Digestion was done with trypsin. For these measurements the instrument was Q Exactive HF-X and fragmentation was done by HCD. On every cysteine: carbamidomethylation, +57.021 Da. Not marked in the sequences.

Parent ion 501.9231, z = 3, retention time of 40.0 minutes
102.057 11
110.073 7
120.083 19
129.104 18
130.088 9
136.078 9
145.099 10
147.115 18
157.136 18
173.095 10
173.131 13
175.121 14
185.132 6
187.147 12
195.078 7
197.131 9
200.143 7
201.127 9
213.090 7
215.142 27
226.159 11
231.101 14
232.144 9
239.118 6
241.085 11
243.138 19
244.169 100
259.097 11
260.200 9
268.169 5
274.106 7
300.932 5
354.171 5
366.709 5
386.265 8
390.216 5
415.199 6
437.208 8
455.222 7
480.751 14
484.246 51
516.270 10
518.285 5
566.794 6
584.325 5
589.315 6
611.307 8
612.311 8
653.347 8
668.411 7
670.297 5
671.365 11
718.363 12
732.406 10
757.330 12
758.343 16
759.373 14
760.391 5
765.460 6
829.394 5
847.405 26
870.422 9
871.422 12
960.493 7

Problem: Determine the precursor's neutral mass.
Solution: 1502.747 Da, the result of (m/z minus 1.00728) times 3.

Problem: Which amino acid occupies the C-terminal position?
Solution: Lysine, symbol K.

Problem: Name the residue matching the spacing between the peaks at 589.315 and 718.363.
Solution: Delta = 129.048; match: glutamate (E) (residue mass 129.043).

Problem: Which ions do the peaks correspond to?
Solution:
102.057 → a1
110.073 → H immonium
129.104 → y1-H2O
130.088 → y1-NH3
136.078 → Y immonium
147.115 → y1
231.101 → a2
241.085 → b2-H2O
259.097 → b2
354.171 → b3-H2O
415.199 → y7-H2O²⁺
455.222 → b4-H2O
480.751 → y8²⁺
516.270 → y9²⁺
518.285 → y4
566.794 → y10²⁺
589.315 → y5
718.363 → y6
829.394 → y7-H2O
847.405 → y7
960.493 → y8

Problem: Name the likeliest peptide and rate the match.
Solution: EELTAIEEAHAYK
Posterior probability: 99%

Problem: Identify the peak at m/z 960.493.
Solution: The m/z 960.493 peak is y8, meaning the last 8 residues (IEEAHAYK), charge 1+.

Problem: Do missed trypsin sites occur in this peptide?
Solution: Zero.

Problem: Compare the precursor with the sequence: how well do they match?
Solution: That is an error of +14.7 ppm, since the calculated m/z is 501.9157.